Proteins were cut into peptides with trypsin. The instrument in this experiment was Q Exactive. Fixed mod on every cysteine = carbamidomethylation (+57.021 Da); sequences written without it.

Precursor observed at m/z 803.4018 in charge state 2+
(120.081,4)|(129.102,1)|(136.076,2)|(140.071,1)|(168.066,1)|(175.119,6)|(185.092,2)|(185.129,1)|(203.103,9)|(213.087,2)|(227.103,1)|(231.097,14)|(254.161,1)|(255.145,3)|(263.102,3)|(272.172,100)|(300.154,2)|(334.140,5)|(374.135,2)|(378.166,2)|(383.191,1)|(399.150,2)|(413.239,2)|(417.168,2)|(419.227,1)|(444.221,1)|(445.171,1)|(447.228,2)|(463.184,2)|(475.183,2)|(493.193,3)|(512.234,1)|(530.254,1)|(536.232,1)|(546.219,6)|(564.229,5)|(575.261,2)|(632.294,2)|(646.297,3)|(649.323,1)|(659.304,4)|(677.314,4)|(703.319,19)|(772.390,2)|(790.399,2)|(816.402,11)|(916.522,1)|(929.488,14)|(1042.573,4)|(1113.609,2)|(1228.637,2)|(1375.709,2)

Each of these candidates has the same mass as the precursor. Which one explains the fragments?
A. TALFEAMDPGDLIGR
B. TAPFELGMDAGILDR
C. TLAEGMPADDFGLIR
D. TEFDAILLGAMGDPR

TEFDAILLGAMGDPR, listed as D.

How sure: 99%
Assigned peaks: 120.081 = Imm-F, 175.119 = y1, 185.129 = int(AI), 203.103 = a2, 213.087 = b2-18, 231.097 = b2, 254.161 = y2-18, 255.145 = y2-17, 263.102 = int(FD), 272.172 = y2, 300.154 = int(DAI), 334.140 = int(FDA), 378.166 = b3, 413.239 = int(DAIL), 444.221 = y4, 463.184 = int(EFDA), 475.183 = b4-18, 493.193 = b4, 536.232 = a5, 546.219 = b5-18, 564.229 = b5, 575.261 = y5, 646.297 = y6, 649.323 = a6, 659.304 = b6-18, 677.314 = b6, 703.319 = y7, 772.390 = b7-18, 790.399 = b7, 816.402 = y8, 929.488 = y9, 1042.573 = y10, 1113.609 = y11, 1228.637 = y12, 1375.709 = y13